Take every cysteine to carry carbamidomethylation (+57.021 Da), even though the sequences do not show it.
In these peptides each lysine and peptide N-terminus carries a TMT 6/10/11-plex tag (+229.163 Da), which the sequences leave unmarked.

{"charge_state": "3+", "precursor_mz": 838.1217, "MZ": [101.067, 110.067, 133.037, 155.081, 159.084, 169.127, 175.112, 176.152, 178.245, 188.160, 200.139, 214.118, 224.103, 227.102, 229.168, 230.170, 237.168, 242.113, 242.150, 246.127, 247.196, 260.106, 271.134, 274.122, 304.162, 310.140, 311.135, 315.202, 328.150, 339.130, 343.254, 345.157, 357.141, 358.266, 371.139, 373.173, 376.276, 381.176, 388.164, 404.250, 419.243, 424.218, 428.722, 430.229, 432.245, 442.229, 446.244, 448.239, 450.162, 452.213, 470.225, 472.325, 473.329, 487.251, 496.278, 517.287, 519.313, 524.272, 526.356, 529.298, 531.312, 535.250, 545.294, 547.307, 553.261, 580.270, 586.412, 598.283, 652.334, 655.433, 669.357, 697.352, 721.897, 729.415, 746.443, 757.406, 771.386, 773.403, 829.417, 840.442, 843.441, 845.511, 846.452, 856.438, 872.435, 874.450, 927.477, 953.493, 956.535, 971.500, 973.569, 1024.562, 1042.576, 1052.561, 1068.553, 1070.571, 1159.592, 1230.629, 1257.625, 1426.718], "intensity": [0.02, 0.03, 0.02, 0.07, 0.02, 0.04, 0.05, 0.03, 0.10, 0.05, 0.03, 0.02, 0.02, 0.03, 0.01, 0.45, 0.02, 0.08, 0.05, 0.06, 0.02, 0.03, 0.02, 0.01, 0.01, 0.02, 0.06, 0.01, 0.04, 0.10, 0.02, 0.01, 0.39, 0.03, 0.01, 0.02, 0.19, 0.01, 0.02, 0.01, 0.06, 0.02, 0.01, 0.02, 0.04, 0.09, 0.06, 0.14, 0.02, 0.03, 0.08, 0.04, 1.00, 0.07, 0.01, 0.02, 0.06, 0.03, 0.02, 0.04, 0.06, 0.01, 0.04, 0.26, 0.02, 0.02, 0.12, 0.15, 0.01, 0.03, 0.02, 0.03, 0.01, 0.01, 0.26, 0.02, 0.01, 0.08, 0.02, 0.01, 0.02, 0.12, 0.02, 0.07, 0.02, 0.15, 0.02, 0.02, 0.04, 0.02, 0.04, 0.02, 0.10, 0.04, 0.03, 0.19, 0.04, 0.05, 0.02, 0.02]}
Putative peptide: W[+31.9898]VPETPVPGSDLQVCLPK
Conf.: fairly high, 90%
Precursor error: -0.6 ppm | Share of listed intensity explained: 73% | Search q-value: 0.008 | From protein: Glypican-3 (GPC3, P51654) | Protein positions: 51-68 | Species: Homo sapiens | Observed mass: 2511.343 Da | Stretches of unproven order: P3-E4, P8-L12
Assigned peaks: {"y(1)": 376.276, "y(2)": 473.329, "y(2)++": 237.168, "y(3)": 586.412, "y(4)": 746.443, "y(5)": 845.511, "y(6)": 973.569, "y(11)++": 721.897, "b(1)": 448.239, "b(2)": 547.307, "b(4)": 773.403, "b(5)": 874.450, "b(6)": 971.500, "b(7)": 1070.571, "y(1)-H2O": 358.266, "y(4)-NH3": 729.415, "y(6)-NH3": 956.535, "b(2)-H2O": 529.298, "b(5)-H2O": 856.438, "b(6)-H2O": 953.493, "b(7)-H2O": 1052.561, "a(2)": 519.313, "a(5)": 846.452, "a(7)": 1042.576, "PG internal": 155.081, "PGS-H2O internal": 224.103, "PE internal": 227.102, "PGS internal": 242.113, "LQ internal": 242.150, "CL-CO internal": 246.127, "VC internal": 260.106, "CL internal": 274.122, "PET-H2O internal": 310.140, "PET internal": 328.150, "PGSD internal": 357.141, "GSDL internal": 373.173, "QVC internal": 388.164, "PGSDL internal": 470.225, "PETPV internal": 524.272, "PVPGSD internal": 553.261, "PGSDLQ internal": 598.283, "cleaved tag": 230.170}

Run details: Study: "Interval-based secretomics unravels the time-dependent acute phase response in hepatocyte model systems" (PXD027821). Origin (species): Homo sapiens. Sample details: material: secretome (cell culture supernatant). The proteins were cleaved with trypsin. Measurements were performed with Q Exactive as the instrument.